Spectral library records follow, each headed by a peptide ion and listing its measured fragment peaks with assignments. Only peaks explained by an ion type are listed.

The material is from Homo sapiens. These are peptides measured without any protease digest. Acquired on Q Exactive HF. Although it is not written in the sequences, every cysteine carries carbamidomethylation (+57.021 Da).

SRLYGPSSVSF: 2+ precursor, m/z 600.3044
86.097;0.512 = imm(L/I),
120.081;0.698 = imm(F),
136.076;0.354 = imm(Y),
159.114;0.059 = int. SV-CO,
166.087;0.604 = y1,
187.108;0.094 = int. SV,
235.108;0.109 = y2-H2O,
253.119;0.769 = y2,
520.290;0.145 = b4,
577.311;0.219 = b5,
743.386;0.043 = b7-H2O,
761.396;0.179 = b7,
820.431;0.114 = a8,
830.417;0.734 = b8-H2O,
848.428;0.832 = b8,
919.501;0.970 = a9,
947.496;1.000 = b9,
1006.533;0.101 = a10,
1016.515;0.111 = b10-H2O,
1034.528;0.394 = b10
How sure: confident

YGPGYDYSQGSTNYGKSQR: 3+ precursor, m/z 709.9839
155.082;0.049 = int. GP,
175.119;0.012 = y1,
193.098;0.020 = a2,
212.103;0.017 = int. GPG,
216.098;0.015 = int. SQ,
221.092;0.027 = b2,
251.103;0.014 = int. YS,
318.145;0.018 = b3,
347.172;0.042 = a4,
375.167;0.020 = b4,
390.210;0.049 = y3,
433.172;0.058 = int. PGYD,
575.326;0.088 = y5,
738.394;0.027 = y6,
852.433;0.042 = y7,
953.479;0.038 = y8,
1040.505;0.036 = y9,
1097.536;0.141 = y10,
1208.564;0.022 = y11-NH3,
1225.595;0.049 = y11,
1312.625;0.125 = y12,
1458.665;0.018 = y13-NH3,
1475.687;0.115 = y13,
1573.697;0.034 = y14-NH3,
1590.714;0.200 = y14,
1753.777;0.127 = y15,
1793.781;0.025 = y16-NH3,
1810.798;0.221 = y16,
1890.826;0.058 = y17-NH3,
1907.854;1.000 = y17,
1947.857;0.021 = y18-NH3,
1964.871;0.298 = y18
How sure: confident

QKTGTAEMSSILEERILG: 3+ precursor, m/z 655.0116
173.129;0.042 = int. SI-CO,
189.124;0.101 = y2,
201.087;0.032 = int. AE,
201.124;0.076 = int. SI,
215.140;0.033 = int. LE-CO,
239.151;0.053 = b2-H2O,
240.135;0.066 = b2-NH3,
243.135;0.079 = int. LE,
458.310;0.085 = y4,
528.279;0.101 = int. LEER,
587.353;0.252 = y5,
699.335;0.078 = b7-NH3,
716.359;0.033 = b7,
716.398;0.577 = y6,
829.384;0.081 = b8-H2O,
829.479;1.000 = y7,
847.404;0.084 = b8,
878.946;0.035 = b16-H2O++,
916.428;0.049 = b9-H2O,
917.415;0.051 = b9-NH3,
942.565;0.151 = y8,
1003.453;0.218 = b10-H2O,
1021.460;0.066 = b10,
1029.593;0.169 = y9,
1116.640;0.051 = y10,
1644.799;0.268 = b15-NH3,
1661.813;0.149 = b15,
1746.902;0.053 = a16,
1757.887;0.157 = b16-NH3,
1774.903;0.183 = b16
How sure: confident